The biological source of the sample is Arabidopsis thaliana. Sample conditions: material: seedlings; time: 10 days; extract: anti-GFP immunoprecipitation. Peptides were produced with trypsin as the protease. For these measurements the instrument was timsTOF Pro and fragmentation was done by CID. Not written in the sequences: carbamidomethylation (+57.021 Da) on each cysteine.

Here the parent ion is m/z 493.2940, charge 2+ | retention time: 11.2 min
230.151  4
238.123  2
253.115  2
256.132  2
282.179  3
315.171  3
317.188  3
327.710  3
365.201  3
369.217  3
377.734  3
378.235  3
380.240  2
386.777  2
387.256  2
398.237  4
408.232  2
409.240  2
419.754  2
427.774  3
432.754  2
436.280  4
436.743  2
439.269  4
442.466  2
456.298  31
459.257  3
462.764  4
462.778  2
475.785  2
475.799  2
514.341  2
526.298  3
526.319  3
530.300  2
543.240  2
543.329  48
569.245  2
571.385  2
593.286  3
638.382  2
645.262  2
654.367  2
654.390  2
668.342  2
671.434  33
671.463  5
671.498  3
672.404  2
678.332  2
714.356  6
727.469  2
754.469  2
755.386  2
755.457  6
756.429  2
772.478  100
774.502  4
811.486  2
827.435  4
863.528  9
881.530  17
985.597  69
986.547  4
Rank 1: NVTKSPALR (prob. 0.99)
PTMs: none; Formula: C42H76N14O13; Bond coverage: 5 of 8; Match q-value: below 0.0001; Observed mass: 984.573 Da
Assignments:
- 230.151: int. TK
- 238.123: int. SPA-H2O
- 256.132: int. SPA
- 315.171: b3
- 317.188: int. TKS
- 369.217: int. SPAL
- 377.734: y7-H2O 2+
- 436.280: y8 2+
- 439.269: y4-NH3
- 456.298: y4
- 530.300: b5
- 543.329: y5
- 671.434: y6
- 754.469: y7-H2O
- 755.457: y7-NH3
- 772.478: y7
- 985.597: precursor